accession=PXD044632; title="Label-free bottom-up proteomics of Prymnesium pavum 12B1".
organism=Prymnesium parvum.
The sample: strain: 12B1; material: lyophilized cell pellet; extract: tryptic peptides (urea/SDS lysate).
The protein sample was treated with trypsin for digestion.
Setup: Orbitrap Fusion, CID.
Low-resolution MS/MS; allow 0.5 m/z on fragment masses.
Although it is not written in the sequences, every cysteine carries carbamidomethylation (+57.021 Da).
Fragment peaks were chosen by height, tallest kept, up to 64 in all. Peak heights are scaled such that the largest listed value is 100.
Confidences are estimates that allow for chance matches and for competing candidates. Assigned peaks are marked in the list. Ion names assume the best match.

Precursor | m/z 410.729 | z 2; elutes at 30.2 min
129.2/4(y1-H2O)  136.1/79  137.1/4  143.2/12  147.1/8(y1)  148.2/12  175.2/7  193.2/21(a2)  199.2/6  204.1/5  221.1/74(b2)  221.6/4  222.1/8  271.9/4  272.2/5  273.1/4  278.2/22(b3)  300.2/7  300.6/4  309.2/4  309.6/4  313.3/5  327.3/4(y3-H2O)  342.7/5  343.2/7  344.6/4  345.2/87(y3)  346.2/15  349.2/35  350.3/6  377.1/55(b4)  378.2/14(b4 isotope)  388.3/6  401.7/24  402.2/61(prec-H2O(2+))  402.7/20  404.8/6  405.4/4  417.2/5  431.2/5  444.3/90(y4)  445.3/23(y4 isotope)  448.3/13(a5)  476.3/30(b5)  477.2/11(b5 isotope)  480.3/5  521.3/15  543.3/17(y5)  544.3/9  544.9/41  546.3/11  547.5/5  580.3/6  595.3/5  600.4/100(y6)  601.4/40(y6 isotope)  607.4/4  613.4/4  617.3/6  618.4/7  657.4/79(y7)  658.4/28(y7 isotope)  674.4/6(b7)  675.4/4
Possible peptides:
1) YGGVVPTK: very high
Modified residues: none
Cleavages seen: 6 of 7
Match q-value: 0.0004
Source protein: Uncharacterized protein (AB1Y20_002529, A0AB34JAW2)
Protein's organism: Prymnesium parvum
Neutral mass: 819.443 Da
Stretches of unproven order: P6-T7